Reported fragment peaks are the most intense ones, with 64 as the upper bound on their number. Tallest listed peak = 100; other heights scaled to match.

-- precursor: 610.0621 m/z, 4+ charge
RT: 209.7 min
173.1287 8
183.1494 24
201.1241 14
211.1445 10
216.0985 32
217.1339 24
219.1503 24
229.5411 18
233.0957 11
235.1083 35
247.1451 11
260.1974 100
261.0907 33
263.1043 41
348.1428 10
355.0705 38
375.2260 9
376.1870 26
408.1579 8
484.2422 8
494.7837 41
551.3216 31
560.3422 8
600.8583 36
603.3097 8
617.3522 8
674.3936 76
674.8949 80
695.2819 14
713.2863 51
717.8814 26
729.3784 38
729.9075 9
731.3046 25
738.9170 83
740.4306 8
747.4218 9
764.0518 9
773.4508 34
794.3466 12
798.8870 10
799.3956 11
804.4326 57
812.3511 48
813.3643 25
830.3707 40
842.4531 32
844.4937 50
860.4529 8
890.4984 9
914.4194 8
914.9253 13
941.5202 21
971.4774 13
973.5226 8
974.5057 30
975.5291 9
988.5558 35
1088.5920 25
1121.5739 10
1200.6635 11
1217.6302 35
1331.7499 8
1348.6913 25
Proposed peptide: EEHSFTVMEFVLPRFNVDLK (confidence 90%)
Mods: none
Chemical formula: C112H169N27O32S
Calculated mass: 2436.2148 Da
Explained intensity: 46%
Precursor neutral mass: 2436.219 Da
Peak annotations: 260.1974: y2, 375.2260: y3, 376.1870: int. EFV, 408.1579: int. MEF, 494.7837: y8^2, 551.3216: y9^2, 600.8583: y10^2, 674.3936: y11^2, 674.8949: y11^2 13C, 713.2863: b6-H2O, 729.9075: y12-H2O^2, 731.3046: b6, 738.9170: y12^2, 804.4326: y13^2, 812.3511: b7-H2O, 830.3707: b7, 988.5558: y8

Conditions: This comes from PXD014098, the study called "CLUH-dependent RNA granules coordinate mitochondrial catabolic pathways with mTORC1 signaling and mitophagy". Organism of origin: Mus musculus. The sample: material: primary hepatocytes; genotype: liver-specific Cluh knockout. The proteins were cleaved with trypsin. Fragmentation: HCD; instrument: Q Exactive.